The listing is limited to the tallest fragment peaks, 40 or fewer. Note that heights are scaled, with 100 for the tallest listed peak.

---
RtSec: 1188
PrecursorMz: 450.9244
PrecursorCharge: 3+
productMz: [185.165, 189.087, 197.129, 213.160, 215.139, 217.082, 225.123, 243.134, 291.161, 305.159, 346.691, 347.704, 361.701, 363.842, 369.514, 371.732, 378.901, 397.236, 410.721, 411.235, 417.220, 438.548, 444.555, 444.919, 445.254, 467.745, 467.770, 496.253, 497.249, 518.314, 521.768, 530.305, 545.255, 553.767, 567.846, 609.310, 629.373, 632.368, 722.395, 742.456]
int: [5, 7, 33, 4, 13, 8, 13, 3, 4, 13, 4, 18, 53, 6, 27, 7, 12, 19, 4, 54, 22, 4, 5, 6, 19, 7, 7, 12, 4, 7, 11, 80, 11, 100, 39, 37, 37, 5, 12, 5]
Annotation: y3 at 417.220, y4 at 530.305, y5 at 629.373, y6 at 742.456, y6++ at 371.732, y8++ at 518.314, y9++ at 567.846, y9+++ at 378.901, y10++ at 632.368, b2 at 217.082, b5 at 609.310, b5++ at 305.159, b6 at 722.395, b6++ at 361.701, b7++ at 411.235, a2 at 189.087, parent-H2O+++ at 444.919, parent-NH3+++ at 445.254, int(LV-CO) at 185.165, int(LV) at 213.160
Peptide matches:
1. SEVRHLVLNQR | 0.99
Modified residues: none
Precursor mass error: -1.0 ppm
Intensity explained: 59%
Backbone bonds with an ion: 7 of 10
Neutral mass: 1349.751 Da

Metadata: Sample conditions: run type: standard. Fragment ions were generated by HCD. No biological sample was used; the peptides were synthesised.